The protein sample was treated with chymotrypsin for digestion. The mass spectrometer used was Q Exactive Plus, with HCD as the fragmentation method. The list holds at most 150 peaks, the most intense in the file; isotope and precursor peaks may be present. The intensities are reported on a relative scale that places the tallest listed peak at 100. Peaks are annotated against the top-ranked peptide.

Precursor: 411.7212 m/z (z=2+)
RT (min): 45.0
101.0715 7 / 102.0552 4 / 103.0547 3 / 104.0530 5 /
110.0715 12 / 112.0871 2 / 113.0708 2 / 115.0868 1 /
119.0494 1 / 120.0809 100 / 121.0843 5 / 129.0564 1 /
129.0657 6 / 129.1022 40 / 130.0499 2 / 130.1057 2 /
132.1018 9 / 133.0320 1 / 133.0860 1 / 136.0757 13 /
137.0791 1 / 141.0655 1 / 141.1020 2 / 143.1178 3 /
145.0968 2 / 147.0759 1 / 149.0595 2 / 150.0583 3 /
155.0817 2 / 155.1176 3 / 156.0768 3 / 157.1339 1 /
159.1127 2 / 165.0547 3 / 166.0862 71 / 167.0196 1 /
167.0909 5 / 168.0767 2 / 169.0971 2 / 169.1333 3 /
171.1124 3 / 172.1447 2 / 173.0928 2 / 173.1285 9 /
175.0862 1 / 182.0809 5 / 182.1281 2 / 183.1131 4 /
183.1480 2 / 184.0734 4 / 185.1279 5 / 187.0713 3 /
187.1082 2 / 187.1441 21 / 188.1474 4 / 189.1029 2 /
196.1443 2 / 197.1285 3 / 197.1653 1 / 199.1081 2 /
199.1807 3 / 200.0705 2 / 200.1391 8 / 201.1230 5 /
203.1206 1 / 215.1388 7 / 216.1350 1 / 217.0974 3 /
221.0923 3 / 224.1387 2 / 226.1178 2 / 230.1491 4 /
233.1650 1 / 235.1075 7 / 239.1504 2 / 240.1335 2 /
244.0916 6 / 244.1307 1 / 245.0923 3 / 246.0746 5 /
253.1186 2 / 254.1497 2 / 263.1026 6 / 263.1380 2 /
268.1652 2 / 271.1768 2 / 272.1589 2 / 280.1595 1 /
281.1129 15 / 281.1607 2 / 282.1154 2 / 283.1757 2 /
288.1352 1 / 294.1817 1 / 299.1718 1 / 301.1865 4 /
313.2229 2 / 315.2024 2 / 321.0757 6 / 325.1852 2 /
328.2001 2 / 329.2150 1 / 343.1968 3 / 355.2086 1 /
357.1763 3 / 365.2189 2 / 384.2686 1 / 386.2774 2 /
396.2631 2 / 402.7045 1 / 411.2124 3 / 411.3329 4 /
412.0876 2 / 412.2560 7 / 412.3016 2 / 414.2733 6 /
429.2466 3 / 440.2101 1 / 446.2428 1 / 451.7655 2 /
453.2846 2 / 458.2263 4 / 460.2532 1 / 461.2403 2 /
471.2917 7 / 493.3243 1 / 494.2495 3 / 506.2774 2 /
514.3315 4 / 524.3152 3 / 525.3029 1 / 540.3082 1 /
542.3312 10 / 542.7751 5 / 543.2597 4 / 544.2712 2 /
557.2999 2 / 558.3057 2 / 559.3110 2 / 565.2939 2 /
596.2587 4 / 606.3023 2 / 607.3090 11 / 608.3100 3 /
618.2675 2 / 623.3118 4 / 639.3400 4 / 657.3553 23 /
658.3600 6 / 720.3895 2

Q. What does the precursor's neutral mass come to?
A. 821.428 Da [(m/z − 1.00728) × 2].

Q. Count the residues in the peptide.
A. Residues: 8.

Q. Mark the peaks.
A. {"166.09": "y1", "281.11": "y2", "200.14": "b2", "301.19": "b3", "414.27": "b4", "471.29": "b5", "542.33": "b6", "657.36": "b7", "263.10": "y2-H2O", "182.13": "b2-H2O", "183.11": "b2-NH3", "283.18": "b3-H2O", "396.26": "b4-H2O", "453.28": "b5-H2O", "524.32": "b6-H2O", "525.30": "b6-NH3", "639.34": "b7-H2O", "172.14": "a2", "386.28": "a4", "514.33": "a6", "101.07": "int(GA-CO)", "129.07": "int(GA)", "143.12": "int(IG-CO)", "145.10": "int(AT-CO)", "155.08": "int(AT-H2O)", "171.11": "int(IG)", "173.09": "int(AT)", "187.07": "int(AD)", "187.14": "int(TI-CO)", "197.13": "int(TI-H2O)", "215.14": "int(TI)", "244.09": "int(GAD)", "254.15": "int(TIG-H2O)", "272.16": "int(TIG)", "343.20": "int(ATIG)", "357.18": "int(IGAD)", "120.08": "imm. F", "121.08": "imm. F 13C", "167.09": "y1 13C", "188.15": "int(TI-CO) 13C", "282.12": "y2 13C", "658.36": "b7 13C"}

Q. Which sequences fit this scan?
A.
1) KATIGADF: near certain, 99%